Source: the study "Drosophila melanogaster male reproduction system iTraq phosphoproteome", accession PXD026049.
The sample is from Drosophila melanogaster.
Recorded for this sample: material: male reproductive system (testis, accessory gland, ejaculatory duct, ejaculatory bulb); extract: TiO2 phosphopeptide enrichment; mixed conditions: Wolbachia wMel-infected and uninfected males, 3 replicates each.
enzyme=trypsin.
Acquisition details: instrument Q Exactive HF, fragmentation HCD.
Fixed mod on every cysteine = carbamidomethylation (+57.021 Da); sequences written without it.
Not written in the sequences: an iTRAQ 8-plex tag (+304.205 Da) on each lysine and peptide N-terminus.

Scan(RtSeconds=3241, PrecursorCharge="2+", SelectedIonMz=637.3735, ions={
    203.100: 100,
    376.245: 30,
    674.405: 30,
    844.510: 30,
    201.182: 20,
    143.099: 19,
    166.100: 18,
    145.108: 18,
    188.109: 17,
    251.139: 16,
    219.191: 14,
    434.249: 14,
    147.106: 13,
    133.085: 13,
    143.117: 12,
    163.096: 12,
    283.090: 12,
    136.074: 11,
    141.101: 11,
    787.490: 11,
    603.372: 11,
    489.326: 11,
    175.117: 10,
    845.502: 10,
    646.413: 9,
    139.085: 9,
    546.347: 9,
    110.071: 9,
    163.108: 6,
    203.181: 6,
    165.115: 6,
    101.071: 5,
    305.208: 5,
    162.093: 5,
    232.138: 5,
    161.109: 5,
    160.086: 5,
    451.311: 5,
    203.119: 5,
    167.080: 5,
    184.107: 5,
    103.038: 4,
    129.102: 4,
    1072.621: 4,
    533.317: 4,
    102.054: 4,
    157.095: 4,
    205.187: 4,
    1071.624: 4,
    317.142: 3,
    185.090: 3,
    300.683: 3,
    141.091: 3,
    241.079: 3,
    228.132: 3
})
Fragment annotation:
m/z 203.100: y2
m/z 376.245: b1
m/z 674.405: b5
m/z 844.510: b7
m/z 787.490: b6
m/z 603.372: b4
m/z 489.326: b2
m/z 646.413: a5
m/z 546.347: b3
m/z 305.208: tag ion
m/z 1072.621: b9 13C
m/z 1071.624: b9
m/z 317.142: y3
m/z 185.090: y2-H2O
m/z 228.132: internal LGG
Match: ALGGALGINPS (firm, 99%)
PTMs: only the fixed ones
Elemental formula: C49[13C]7H96N15[15N]O17
Calculated monoisotopic mass: 1272.7345 Da
Neutral mass: 1272.732 Da
Residues the ladder does not order: P10-S11